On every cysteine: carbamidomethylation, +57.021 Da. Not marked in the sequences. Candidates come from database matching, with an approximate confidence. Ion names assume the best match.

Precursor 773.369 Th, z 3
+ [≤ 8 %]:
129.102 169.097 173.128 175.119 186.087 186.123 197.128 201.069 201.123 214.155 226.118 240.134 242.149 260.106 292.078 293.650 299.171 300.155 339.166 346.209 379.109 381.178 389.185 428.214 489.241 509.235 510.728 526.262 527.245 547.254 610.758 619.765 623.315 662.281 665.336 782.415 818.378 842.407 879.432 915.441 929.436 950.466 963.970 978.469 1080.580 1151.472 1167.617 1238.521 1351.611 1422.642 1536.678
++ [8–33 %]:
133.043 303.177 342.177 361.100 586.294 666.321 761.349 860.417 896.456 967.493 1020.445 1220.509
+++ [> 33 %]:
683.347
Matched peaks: y_6+ = 683.347, y_6++ = 342.177, b_8+ = 860.417, y_5+ = 586.294, y_8+ = 896.456, y_9+ = 967.493, b_7+ = 761.349, y_2+ = 303.177, int(CMS-H2O) = 361.100, b_9+ = 1020.445, b_11-H2O+ = 1220.509, y_6-NH3+ = 666.321, Imm-C(cam) = 133.043, y_7+ = 782.415, b_11+ = 1238.521, y_5++ = 293.650, b_6+ = 662.281, y_6-H2O+ = 665.336, b_11-H2O++ = 610.758, y_1+ = 175.119, y_9-NH3+ = 950.466, int(SL) = 201.123, y_4+ = 489.241, y_8-NH3+ = 879.432, b_11++ = 619.765, int(AN) = 186.087, int(CMS) = 379.109, b_9++ = 510.728, b_7++ = 381.178, int(VC) = 260.106, y_11+ = 1167.617, y_10+ = 1080.580, int(CM) = 292.078, int(SL-CO) = 173.128, int(LAN) = 299.171, b_8-H2O+ = 842.407, b_2-H2O+ = 240.134, b_5+ = 547.254, int(VP) = 197.128, b_3+ = 389.185, b_15++ = 818.378, int(PPGEQ) = 509.235, b_13+ = 1422.642, b_14+ = 1536.678, b_12+ = 1351.611
Interpretation: KEMSADVVCMSLANVPPGEQR, 0.99
Modifications: only the fixed ones
Matched intensity: 88%
Precursor neutral mass: 2317.085 Da
Stretches of unproven order: K1-M3, S4-A5, G18-E19

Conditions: The study covers Homo sapiens and Mus musculus. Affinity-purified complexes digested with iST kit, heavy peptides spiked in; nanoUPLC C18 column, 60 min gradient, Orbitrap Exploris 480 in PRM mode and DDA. Proteins were proteolysed with trypsin. Spectrometer: Orbitrap Exploris 480.